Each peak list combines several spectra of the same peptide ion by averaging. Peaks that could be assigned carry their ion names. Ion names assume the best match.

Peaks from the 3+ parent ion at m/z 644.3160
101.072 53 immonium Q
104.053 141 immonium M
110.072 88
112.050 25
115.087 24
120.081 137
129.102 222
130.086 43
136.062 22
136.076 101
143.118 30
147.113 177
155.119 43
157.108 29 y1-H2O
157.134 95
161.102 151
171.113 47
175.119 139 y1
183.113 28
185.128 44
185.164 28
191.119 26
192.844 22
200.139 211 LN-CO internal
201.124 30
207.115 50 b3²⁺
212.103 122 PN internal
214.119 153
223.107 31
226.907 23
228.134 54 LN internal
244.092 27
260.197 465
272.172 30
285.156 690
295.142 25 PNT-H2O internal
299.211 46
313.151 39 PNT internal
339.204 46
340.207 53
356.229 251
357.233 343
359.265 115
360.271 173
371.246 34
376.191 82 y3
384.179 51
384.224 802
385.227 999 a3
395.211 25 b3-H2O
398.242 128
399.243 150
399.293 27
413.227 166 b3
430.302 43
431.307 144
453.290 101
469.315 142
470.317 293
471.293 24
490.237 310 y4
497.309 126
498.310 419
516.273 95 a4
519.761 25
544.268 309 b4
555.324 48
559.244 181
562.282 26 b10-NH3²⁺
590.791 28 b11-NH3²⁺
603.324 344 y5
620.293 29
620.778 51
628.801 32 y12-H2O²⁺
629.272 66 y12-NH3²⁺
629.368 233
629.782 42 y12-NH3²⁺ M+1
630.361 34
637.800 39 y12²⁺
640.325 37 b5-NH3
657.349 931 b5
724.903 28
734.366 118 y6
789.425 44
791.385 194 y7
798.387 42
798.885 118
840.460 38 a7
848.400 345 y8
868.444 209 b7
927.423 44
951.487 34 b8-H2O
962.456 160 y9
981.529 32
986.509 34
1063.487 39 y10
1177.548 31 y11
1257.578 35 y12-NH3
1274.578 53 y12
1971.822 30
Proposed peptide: RQQMLPNTNGGMLNSNR 99%
Mods: none
Backbone bonds with an ion: 13 of 16
Source protein: Uncharacterized protein YhhA (yhhA, P0ADX7)
Position in protein: 92-108
Organism: Escherichia coli
Order taken from the database: R1-Q3, S15-N16

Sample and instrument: Biological source: Escherichia coli. Peptide fragmentation: HCD.